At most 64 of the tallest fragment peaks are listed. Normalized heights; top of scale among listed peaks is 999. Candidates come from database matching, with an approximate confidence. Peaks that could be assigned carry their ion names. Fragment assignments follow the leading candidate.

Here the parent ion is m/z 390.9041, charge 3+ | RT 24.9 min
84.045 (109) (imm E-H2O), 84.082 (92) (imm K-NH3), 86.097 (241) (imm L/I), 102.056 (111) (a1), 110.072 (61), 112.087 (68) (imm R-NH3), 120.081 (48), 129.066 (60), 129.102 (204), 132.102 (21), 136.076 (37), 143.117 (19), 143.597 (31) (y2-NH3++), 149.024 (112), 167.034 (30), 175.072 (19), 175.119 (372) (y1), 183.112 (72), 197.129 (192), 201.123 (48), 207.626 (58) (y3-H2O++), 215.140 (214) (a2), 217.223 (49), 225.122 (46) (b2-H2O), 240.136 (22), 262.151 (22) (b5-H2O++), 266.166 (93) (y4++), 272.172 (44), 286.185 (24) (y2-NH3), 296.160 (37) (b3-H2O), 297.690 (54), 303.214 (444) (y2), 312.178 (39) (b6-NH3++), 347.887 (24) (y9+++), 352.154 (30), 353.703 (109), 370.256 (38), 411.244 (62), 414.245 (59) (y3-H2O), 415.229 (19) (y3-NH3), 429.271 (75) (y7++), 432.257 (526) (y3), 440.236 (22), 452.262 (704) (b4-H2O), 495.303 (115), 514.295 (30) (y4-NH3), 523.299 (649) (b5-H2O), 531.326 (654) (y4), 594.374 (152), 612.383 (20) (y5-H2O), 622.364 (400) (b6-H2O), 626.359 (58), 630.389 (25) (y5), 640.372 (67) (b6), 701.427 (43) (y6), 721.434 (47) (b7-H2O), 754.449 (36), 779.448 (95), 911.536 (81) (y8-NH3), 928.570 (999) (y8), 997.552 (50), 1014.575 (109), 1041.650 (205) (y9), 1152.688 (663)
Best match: EIARAVVEKR
Estimated probability: 99%
Next best: none found
Mods: none | Chemical formula: C50H91N17O15 | Backbone bonds with an ion: 9 of 9 | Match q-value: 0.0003 | Protein match: Protein CutA (CUTA, O60888) | Position in protein: 83-92 | Taxon: Homo sapiens

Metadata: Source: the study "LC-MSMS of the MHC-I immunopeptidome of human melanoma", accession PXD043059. This one is from Homo sapiens. Conditions of this sample: extract: MHC class I immunoprecipitated peptides. No digest: the peptides were measured without adding a protease. What were the spectra measured on? orbitrap.